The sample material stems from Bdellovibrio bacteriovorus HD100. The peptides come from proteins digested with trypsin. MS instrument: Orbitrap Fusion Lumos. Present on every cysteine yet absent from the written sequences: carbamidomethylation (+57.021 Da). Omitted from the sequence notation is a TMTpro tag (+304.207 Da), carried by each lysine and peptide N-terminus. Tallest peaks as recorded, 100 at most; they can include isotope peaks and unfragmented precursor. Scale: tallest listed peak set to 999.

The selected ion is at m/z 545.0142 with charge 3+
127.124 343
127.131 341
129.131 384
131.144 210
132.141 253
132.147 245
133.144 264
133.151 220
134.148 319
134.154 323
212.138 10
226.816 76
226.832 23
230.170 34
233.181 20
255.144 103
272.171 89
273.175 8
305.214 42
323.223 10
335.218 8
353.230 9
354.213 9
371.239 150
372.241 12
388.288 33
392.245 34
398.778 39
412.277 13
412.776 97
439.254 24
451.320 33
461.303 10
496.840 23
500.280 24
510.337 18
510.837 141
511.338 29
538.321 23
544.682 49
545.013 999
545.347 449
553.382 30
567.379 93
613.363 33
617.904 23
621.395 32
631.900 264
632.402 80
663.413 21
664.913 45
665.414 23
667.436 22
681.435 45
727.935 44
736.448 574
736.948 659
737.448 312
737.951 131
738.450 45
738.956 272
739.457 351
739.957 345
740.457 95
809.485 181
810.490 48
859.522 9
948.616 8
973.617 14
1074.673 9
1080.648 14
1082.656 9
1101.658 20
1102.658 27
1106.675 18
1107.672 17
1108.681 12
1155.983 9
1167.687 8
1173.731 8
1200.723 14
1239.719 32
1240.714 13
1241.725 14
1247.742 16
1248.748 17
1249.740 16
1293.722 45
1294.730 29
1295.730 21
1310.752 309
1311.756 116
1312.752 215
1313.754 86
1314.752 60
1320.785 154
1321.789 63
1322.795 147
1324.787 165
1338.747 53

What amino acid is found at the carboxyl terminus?
Arginine, symbol R.

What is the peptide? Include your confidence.
SKPVIEVPR, secure, 99%

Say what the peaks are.
272.17 -> y2; 371.24 -> y3; 500.28 -> y4; 613.36 -> y5; 809.49 -> y7; 621.40 -> y8 2+; 392.25 -> b1; 412.78 -> b2 2+; 461.30 -> b3 2+; 510.84 -> b4 2+; 567.38 -> b5 2+; 631.90 -> b6 2+; 681.44 -> b7 2+; 255.14 -> y2-NH3; 353.23 -> y3-H2O; 354.21 -> y3-NH3; 545.01 -> p 3+; 439.25 -> int PVIE; 538.32 -> int PVIEV; 305.21 -> cleaved tag; 127.12 -> reporter; 127.13 -> reporter; 129.13 -> reporter; 131.14 -> reporter; 132.14 -> reporter; 132.15 -> reporter; 133.14 -> reporter; 133.15 -> reporter; 134.15 -> reporter; 134.15 -> reporter; 273.18 -> y2 M+1; 372.24 -> y3 M+1; 511.34 -> b4 2+ M+1; 545.35 -> p 3+ M+1; 632.40 -> b6 2+ M+1; 810.49 -> y7 M+1

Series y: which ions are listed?
y2, y3, y4, y5, y7 and y8.

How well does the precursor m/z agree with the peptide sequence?
Taking 545.0146 as the calculated m/z, the error equals -0.7 ppm.

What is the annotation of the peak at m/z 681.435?
That's b7 2+ at m/z 681.435, in other words the first 7 residues (SKPVIEV), charge 2+.

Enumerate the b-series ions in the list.
b1, b2, b3, b4, b5, b6 and b7.